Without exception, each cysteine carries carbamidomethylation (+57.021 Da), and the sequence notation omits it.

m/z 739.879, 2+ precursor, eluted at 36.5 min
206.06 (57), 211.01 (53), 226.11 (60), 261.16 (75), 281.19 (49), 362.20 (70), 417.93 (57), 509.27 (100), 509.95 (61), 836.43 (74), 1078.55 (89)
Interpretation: SALEELNNVFTNK
ID confidence: good, 90%
Alternatives: none in contention
Modifications: none | Molecular formula: C64H103N17O23 | Calculated monoisotopic mass: 1477.7413 Da | Intensity explained: 55% | Bonds covered: 5 of 12 | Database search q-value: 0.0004 | Observed mass: 1477.743 Da | Order taken from the database: S1-E4, E5-L6, N7-V9, N12-K13
Ion assignments: y2 at 261.16, y3 at 362.20, y4 at 509.27, y7 at 836.43, y9 at 1078.55

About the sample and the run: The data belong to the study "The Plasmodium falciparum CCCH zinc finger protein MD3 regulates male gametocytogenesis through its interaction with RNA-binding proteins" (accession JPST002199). Sample conditions: organism: Plasmodium falciparum. The protease here was trypsin. The experiment used HCD for fragmentation.